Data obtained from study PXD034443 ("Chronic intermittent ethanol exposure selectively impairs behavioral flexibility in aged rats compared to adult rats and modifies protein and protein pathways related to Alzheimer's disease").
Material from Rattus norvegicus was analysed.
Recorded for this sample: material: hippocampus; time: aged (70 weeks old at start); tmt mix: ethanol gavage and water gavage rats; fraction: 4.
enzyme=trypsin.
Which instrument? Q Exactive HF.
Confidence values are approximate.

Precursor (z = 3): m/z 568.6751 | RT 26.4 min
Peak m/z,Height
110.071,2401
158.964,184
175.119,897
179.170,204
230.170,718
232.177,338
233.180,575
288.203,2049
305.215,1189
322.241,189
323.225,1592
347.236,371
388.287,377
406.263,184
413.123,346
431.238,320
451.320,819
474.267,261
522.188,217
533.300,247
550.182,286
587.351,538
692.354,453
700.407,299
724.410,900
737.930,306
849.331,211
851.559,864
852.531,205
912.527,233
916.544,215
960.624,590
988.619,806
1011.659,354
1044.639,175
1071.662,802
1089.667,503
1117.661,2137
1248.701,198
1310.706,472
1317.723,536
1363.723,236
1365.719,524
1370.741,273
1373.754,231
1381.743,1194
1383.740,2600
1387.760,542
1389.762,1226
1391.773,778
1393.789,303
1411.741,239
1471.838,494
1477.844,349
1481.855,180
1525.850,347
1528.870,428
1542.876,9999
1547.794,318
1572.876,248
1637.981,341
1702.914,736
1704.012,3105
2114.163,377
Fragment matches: y1 451.320 | b1 406.263 | b4 692.354 | precursor 1704.012 | intact tag 305.215
Candidate peptides:
1) [TMTpro]-TGNDEK[TMTpro]K[TMTpro], 90%
Modified residues: a TMTpro tag on the N-terminus, a TMTpro tag on K6 and a TMTpro tag on K7 | Formula: C55[13C]21H129N13[15N]6O23 | Theoretical neutral mass: 1703.0035 Da | Error: -0.0 ppm | Bond coverage: 3 of 6 | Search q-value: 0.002 | Measured neutral mass: 1703.003 Da | Residues whose order the peaks leave open: G2-D4, E5-K6